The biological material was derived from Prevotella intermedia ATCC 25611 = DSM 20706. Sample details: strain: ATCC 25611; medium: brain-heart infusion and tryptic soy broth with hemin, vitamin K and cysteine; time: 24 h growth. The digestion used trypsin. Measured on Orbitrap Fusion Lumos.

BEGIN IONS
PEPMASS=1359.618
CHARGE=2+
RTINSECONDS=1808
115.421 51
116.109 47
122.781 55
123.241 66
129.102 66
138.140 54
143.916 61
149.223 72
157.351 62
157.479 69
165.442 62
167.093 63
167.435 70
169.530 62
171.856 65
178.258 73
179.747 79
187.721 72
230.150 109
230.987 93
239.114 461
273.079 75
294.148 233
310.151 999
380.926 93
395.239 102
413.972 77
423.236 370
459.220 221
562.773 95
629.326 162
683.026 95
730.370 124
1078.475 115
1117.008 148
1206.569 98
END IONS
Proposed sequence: THALPDEQADKNDNEFVTAVNDM(+15.99)K (confidence 0.90)
Matched intensity: 63%; Cleavages seen: 6 of 23; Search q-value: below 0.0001; Neutral mass: 2717.221 Da; Stretches of unproven order: T1-H2, P5-D10, N12-D22, M23-K24
Peak labels: 294.15 = y(2)+, 239.11 = b(2)+, 310.15 = b(3)+, 423.24 = b(4)+, 1078.48 = b(10)+, 1206.57 = b(11)+, 129.10 = y(1)-H2O+, 230.15 = y(2)-CH4SO+, 459.22 = y(4)-CH4SO+, 629.33 = y(6)-CH4SO+, 730.37 = y(7)-CH4SO+, 395.24 = a(4)+